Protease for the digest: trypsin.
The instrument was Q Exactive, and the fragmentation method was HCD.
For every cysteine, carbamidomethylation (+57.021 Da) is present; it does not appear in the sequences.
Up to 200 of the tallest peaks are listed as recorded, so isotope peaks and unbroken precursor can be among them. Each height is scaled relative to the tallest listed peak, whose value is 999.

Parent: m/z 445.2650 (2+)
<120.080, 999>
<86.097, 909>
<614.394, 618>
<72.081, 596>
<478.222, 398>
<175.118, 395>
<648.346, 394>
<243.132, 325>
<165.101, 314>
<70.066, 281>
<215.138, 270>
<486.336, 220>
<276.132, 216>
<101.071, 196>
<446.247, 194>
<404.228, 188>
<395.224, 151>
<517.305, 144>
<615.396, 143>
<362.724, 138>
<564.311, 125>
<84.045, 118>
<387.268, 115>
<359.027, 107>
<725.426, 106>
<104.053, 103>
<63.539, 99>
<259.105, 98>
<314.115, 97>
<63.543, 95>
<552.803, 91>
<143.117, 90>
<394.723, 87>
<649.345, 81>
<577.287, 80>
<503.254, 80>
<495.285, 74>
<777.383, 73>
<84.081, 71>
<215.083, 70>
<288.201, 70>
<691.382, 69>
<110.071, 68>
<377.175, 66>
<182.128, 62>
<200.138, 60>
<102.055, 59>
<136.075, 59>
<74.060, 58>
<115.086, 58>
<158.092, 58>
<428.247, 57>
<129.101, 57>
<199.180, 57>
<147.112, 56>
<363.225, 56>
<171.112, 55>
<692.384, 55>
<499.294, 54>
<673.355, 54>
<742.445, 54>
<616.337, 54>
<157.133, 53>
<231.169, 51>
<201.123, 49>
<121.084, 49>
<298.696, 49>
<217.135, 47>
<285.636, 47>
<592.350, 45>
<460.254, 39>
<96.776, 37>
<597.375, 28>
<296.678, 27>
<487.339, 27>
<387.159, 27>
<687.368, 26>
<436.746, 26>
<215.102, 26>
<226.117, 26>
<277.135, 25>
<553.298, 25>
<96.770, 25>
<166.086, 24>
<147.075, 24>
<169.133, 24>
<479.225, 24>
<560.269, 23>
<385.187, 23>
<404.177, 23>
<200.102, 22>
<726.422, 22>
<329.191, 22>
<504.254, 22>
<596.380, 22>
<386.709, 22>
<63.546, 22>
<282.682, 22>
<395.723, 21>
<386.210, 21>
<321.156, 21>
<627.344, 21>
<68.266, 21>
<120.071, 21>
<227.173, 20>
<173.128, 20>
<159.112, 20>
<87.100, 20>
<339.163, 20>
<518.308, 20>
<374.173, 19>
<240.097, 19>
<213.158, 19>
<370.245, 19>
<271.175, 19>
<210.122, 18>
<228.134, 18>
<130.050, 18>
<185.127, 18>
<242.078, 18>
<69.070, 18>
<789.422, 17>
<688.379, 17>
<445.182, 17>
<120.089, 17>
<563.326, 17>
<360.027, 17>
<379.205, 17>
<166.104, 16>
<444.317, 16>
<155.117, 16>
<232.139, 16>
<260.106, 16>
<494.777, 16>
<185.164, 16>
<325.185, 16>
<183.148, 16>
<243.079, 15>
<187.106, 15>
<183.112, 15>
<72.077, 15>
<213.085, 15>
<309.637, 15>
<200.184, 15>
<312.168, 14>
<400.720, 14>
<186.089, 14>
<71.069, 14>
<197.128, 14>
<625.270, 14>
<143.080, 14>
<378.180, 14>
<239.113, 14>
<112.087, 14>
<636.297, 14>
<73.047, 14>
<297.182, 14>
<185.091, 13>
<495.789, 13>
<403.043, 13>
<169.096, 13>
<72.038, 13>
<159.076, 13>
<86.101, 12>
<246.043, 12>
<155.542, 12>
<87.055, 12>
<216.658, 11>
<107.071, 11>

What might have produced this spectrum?
FQQVVIR [high]

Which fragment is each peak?
- y1, 175.118
- y2, 288.201
- y3, 387.268
- y4, 486.336
- y5, 614.394
- y6, 742.445
- b2, 276.132
- b4, 503.254
- y1-NH3, 158.092
- y2-NH3, 271.175
- y3-NH3, 370.245
- y6-NH3, 725.426
- b2-NH3, 259.105
- b3-NH3, 387.159
- p-NH3++, 436.746
- int VI-CO, 185.164
- int QV-CO, 200.138
- int VI, 213.158
- int QV, 228.134
- Imm-V, 72.081
- Imm-Q-NH3, 84.045
- Imm-L/I, 86.097
- Imm-Q, 101.071
- Imm-R-NH3, 112.087
- Imm-F, 120.080
- Imm-L/I M+1, 87.100
- Imm-F M+1, 121.084
- b2-NH3 M+1, 260.106
- b2 M+1, 277.135
- y4 M+1, 487.339
- b4 M+1, 504.254
- y5 M+1, 615.396
Probable second peptide in the scan: LEMLGTAR, 2+, precursor 445.74. Ions: b2 243.132, b3 374.173, y5 517.305, y6 648.346, y7 777.383